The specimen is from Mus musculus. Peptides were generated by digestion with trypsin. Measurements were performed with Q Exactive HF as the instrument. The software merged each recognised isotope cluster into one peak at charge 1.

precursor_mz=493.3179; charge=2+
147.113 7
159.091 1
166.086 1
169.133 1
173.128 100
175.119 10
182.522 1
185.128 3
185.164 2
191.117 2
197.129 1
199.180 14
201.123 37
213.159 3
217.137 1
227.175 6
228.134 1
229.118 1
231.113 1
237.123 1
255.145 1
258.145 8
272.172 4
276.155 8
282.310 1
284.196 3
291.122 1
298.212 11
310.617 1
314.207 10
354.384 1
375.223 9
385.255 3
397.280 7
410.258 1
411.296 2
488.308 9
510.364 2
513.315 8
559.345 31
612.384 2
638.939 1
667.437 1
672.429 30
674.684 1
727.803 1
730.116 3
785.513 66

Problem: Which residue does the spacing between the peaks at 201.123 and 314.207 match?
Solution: The match is leucine or isoleucine (L/I): gap 113.084, residue mass 113.084.

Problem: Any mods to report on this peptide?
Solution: None.

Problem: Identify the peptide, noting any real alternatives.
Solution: SILLALVEK (almost certain, 99%)

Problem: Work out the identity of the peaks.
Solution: 147.11: y1; 173.13: a2; 185.13: LA internal; 185.16: LV-CO internal; 199.18: IL-CO internal; 201.12: b2; 213.16: LV internal; 227.18: IL internal; 229.12: VE internal; 258.15: y2-H2O; 276.16: y2; 284.20: ALV internal; 298.21: LLA internal; 314.21: b3; 375.22: y3; 397.28: LALV internal; 411.30: ILLA internal; 488.31: y4; 559.35: y5; 672.43: y6; 785.51: y7

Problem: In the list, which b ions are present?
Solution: b2 and b3.

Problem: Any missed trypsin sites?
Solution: None present.